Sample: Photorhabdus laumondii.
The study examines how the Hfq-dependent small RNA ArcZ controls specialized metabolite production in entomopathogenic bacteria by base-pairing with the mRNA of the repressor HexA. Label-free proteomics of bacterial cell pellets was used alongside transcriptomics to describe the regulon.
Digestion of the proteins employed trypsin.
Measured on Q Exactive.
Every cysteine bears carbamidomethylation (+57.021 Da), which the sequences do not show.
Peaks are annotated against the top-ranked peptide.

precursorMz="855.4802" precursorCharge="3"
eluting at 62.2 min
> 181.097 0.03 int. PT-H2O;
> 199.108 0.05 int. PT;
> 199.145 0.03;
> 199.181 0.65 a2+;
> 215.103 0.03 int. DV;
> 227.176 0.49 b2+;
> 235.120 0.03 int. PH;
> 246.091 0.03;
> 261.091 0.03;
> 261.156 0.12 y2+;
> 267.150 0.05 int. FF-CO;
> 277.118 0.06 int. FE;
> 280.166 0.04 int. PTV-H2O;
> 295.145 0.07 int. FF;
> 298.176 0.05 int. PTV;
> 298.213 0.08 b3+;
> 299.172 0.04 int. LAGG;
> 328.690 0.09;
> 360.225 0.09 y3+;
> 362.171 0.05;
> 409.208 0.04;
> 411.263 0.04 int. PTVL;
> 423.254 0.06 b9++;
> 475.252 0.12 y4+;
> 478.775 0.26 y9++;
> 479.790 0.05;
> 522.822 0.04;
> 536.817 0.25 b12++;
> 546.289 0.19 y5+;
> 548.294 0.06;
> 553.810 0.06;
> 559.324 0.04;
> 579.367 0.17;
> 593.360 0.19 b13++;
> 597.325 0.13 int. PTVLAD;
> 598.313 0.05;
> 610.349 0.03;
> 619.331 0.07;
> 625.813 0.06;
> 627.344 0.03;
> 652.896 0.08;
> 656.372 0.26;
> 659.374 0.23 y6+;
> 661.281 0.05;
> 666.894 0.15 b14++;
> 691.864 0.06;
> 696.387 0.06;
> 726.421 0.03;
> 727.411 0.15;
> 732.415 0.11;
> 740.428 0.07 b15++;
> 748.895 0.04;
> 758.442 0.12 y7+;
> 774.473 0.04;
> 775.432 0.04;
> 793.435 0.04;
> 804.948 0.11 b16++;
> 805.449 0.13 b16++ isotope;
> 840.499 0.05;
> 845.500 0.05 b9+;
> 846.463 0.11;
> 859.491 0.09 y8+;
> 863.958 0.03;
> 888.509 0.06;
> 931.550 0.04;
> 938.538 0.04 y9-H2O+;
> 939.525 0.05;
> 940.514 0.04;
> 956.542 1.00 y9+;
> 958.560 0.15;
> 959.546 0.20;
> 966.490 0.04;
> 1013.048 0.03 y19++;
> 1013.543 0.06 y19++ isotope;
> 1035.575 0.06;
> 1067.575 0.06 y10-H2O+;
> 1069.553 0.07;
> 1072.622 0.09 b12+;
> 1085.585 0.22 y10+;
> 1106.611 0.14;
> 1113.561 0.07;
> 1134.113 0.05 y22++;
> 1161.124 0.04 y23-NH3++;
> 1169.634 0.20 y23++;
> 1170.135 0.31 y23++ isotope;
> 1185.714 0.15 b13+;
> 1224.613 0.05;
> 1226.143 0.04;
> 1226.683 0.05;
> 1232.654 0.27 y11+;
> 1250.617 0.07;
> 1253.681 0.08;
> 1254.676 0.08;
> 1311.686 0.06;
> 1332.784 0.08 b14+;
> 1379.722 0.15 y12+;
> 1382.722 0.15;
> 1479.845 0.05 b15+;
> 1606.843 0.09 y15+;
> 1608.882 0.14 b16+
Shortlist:
  ILAGGKPHALGGLFFEPTVLADVNK (very strong)
Formula: C120H190N30O32 | Monoisotopic mass: 2563.4162 Da | Precursor mass error: +1.0 ppm | Backbone bonds with an ion: 17 of 24 | Protein: Succinate-semialdehyde dehydrogenase (GPY51_03460, A0A6L9JMJ0) | Organism: Photorhabdus laumondii